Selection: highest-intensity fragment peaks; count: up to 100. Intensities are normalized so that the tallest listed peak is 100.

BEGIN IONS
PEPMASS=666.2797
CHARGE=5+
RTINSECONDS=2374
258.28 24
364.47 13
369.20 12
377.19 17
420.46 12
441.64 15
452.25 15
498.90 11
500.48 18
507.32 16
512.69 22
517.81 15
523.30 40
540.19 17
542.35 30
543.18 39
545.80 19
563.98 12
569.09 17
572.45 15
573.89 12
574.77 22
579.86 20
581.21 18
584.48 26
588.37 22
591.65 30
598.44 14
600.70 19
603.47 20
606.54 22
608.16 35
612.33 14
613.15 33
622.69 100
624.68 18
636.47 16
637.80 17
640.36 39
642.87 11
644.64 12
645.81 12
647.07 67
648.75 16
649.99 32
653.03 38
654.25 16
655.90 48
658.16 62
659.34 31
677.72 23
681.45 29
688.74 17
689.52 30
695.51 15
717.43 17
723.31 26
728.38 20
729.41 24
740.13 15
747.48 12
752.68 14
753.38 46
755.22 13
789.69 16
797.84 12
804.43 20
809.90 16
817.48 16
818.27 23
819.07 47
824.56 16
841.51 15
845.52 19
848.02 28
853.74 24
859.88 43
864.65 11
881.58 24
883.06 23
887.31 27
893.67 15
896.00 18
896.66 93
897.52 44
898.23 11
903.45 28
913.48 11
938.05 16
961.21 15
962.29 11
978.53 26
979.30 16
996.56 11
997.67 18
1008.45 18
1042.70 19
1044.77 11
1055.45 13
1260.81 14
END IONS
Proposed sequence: RGHNDGEDSLTHTDVSSFQTM(ox)DQM(ox)VSNMR [more likely than not, 70%]; or RGHNDGEDSLTHTDVSSFQTM(ox)DQMVSNM(ox)R [less likely, 30%]
Protein match: Myeloid leukemia factor 1 (MLF1, P58340) | Location: 55-83 | Observed mass: 3326.362 Da
Fragment annotation under the best match: 507.32 y(4); 753.38 y(6); 996.56 y(8); 622.69 y(10) 2+; 653.03 b(18) 3+; 1042.70 b(19) 2+; 881.58 y(7) or b(8)

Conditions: The analysed material came from Homo sapiens. The peptides come from proteins digested with trypsin. Mass spectrometer: LTQ Orbitrap Velos. Fragmentation method: CID. Fragments were measured at unit resolution, so match them within 0.5 m/z.